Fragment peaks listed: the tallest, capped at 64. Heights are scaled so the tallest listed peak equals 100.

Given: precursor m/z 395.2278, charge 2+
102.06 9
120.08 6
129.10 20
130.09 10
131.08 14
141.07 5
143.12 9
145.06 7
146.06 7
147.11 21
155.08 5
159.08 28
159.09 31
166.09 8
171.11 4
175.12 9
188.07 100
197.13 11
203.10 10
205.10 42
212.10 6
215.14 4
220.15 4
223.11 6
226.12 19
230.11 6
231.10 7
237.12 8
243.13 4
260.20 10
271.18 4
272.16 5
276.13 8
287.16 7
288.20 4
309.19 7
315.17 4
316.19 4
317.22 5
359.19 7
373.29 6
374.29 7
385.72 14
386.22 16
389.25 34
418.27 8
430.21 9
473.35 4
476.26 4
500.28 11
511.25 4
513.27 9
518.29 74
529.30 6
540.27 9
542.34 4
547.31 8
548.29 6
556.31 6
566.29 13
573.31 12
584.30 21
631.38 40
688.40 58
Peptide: TGLETIR (prob. 99%)
Modifications: none | Chemical formula: C33H60N10O12 | Theoretical neutral mass: 788.4392 Da | Explained intensity: 36% | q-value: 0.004 | Cleavage: one end was not made by the enzyme | Residues the ladder does not order: none
Fragment matches:
175.12,y1
288.20,y2
389.25,y3
518.29,y4
631.38,y5
316.19,y5 2+
688.40,y6
159.08,b2
272.16,b3
271.18,y2-NH3
500.28,y4-H2O
141.07,b2-H2O
131.08,a2
386.22,prec-H2O 2+
102.06,E immonium

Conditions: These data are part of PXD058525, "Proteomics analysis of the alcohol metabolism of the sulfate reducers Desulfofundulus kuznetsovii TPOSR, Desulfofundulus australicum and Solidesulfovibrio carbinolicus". The sample: organism: Desulfofundulus kuznetsovii; strain: TPOSR; material: cells; genotype: wild type; treatment: electron donor: lactate (control); dose: 20 mM; time: mid-exponential phase; setting: 55 °C. The protein sample was treated with trypsin for digestion. Acquired on Orbitrap Exploris 480 with HCD.